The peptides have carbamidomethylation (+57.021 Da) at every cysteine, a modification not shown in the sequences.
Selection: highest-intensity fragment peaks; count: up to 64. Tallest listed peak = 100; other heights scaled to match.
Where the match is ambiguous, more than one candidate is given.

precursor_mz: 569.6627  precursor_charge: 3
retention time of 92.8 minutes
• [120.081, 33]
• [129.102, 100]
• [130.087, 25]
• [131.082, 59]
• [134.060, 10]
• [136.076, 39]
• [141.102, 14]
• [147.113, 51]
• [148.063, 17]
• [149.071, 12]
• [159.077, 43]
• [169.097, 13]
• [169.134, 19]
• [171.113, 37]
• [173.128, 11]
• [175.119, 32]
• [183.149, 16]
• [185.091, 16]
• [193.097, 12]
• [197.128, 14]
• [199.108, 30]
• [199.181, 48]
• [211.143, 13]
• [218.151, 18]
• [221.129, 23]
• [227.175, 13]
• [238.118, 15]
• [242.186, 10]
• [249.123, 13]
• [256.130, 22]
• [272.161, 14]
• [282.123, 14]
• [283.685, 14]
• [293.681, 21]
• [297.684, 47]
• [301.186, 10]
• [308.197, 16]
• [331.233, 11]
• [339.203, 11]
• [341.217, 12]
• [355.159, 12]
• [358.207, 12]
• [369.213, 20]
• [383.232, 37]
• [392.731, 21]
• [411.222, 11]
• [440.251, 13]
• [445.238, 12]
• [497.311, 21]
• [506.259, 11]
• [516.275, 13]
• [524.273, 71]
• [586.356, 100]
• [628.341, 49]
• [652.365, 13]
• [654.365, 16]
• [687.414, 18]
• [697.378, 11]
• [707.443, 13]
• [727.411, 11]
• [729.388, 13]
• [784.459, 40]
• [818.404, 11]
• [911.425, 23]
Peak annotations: y1 +K 147.113, y2 +A 218.151, y3 +L 331.233, y6 +PSA 586.356, y6 2+ 293.681, y7 +T 687.414, y8 +P 784.459, y8 2+ 392.731, y13 2+ 654.365, b2 +SA 159.077, b3 +I 272.161, b5 +KP 497.311, b6 2+ +P 297.684, b7 +I 707.443, y1-H2O 129.102, y1-NH3 130.087, b4-NH3 383.232, a2 131.082, int(PSA-H2O) 238.118, int(PSA) 256.130, int(PPI) 308.197, int(PSAL) 369.213, int(PSALA) 440.251, int(PPITD) 524.273
First choice: SAIKPPITDPTPSALAK [0.99]
Molecular formula: C77H131N19O24; Monoisotopic mass: 1705.9614 Da; Mass error: +2.8 ppm; From protein: Uncharacterized protein (CELE_E03H12.7, O02129); Location: 50-66; Order taken from the database: S1-A2, T8-D9, P12-A14

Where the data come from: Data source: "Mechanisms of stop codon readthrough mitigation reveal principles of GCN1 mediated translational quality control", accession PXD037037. Species in the dataset: Caenorhabditis elegans and Homo sapiens. Enzymatic digestion was performed using trypsin. Instrument: Q Exactive HF, HCD.